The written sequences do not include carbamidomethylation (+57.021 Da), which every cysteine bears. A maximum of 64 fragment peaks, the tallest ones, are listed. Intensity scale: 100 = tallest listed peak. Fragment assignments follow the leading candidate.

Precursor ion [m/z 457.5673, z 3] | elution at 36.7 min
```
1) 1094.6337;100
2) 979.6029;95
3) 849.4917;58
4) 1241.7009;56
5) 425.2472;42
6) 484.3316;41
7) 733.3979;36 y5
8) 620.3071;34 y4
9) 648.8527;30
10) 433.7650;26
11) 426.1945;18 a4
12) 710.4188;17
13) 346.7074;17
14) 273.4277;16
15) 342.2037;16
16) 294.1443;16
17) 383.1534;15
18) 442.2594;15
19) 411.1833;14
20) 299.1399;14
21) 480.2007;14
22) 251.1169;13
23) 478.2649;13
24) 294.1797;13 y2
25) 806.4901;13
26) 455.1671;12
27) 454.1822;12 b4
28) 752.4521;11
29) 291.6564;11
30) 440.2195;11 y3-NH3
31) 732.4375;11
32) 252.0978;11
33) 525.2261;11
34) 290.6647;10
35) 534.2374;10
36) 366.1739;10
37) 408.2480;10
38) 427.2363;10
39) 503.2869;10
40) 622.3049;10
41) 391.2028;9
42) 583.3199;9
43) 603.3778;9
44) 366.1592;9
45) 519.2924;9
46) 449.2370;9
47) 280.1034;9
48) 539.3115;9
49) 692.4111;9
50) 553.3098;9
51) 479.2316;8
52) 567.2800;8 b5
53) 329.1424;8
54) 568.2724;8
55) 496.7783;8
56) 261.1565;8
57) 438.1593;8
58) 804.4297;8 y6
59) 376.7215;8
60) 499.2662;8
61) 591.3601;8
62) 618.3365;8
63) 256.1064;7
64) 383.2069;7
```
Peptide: AMHNLALYYFK
Reliability: 0.90
PTMs: none
Elemental formula: C66H95N15O15S
Calculated monoisotopic mass: 1369.6853 Da
Matched intensity: 13%
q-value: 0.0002
Organism: Caulobacter vibrioides
Neutral mass: 1369.680 Da

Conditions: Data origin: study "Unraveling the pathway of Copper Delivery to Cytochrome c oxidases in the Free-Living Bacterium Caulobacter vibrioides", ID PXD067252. Origin (species): Caulobacter vibrioides NA1000. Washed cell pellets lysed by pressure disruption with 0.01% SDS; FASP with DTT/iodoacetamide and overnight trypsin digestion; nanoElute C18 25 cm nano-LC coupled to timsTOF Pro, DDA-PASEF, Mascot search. Conditions of this sample: strain: NA1000; material: whole cells. The digesting enzyme was trypsin. Note that the instrument was timsTOF Pro.